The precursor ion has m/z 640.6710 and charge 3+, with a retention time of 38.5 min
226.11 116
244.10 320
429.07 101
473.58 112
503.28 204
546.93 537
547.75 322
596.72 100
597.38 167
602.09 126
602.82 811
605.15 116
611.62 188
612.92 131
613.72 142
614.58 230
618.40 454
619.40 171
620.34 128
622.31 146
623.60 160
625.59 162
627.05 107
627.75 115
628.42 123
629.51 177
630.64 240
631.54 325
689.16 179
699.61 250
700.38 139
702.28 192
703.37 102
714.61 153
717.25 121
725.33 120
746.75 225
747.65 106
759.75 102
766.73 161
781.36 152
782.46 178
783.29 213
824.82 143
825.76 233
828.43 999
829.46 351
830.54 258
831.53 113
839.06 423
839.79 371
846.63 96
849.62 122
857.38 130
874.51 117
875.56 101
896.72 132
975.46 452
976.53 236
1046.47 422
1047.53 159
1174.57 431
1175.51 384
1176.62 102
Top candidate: DLNRAEEFAQKFNIPK [firm, 99%]
Mods: none; Theoretical neutral mass: 1918.9901 Da; Mass error: +0.6 ppm; Intensity explained: 43%; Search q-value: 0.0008; Source protein: Trans-1,2-dihydrobenzene-1,2-diol dehydrogenase (Dhdh, Q9DBB8); Protein's organism: Mus musculus; Observed mass: 1918.991 Da; Order taken from the database: D1-L2, N3-E6, P15-K16
Interpreted peaks:
226.11 116 n/a
244.10 320 y2
429.07 101 n/a
473.58 112 y8^2
503.28 204 n/a
546.93 537 y9^2
547.75 322 n/a
596.72 100 n/a
597.38 167 n/a
602.09 126 n/a
602.82 811 n/a
605.15 116 n/a
611.62 188 y10^2
612.92 131 n/a
613.72 142 n/a
614.58 230 n/a
618.40 454 y5
619.40 171 y5 13C
620.34 128 n/a
622.31 146 n/a
623.60 160 n/a
625.59 162 n/a
627.05 107 n/a
627.75 115 n/a
628.42 123 n/a
629.51 177 n/a
630.64 240 n/a
631.54 325 n/a
689.16 179 n/a
699.61 250 n/a
700.38 139 n/a
702.28 192 n/a
703.37 102 n/a
714.61 153 n/a
717.25 121 n/a
725.33 120 b12^2
746.75 225 n/a
747.65 106 n/a
759.75 102 n/a
766.73 161 n/a
781.36 152 n/a
782.46 178 b13^2
783.29 213 n/a
824.82 143 n/a
825.76 233 n/a
828.43 999 b7
829.46 351 b7 13C
830.54 258 n/a
831.53 113 n/a
839.06 423 b14^2
839.79 371 n/a
846.63 96 y14^2
849.62 122 n/a
857.38 130 n/a
874.51 117 y7
875.56 101 n/a
896.72 132 n/a
975.46 452 b8
976.53 236 b8 13C
1046.47 422 b9
1047.53 159 b9 13C
1174.57 431 b10
1175.51 384 b10 13C
1176.62 102 n/a

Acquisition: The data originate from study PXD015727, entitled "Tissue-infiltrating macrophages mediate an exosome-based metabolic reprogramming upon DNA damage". The sample derives from Mus musculus. Digestion enzyme: trypsin. Acquired on LTQ Orbitrap. Fragments were measured at unit resolution, so match them within 0.5 m/z.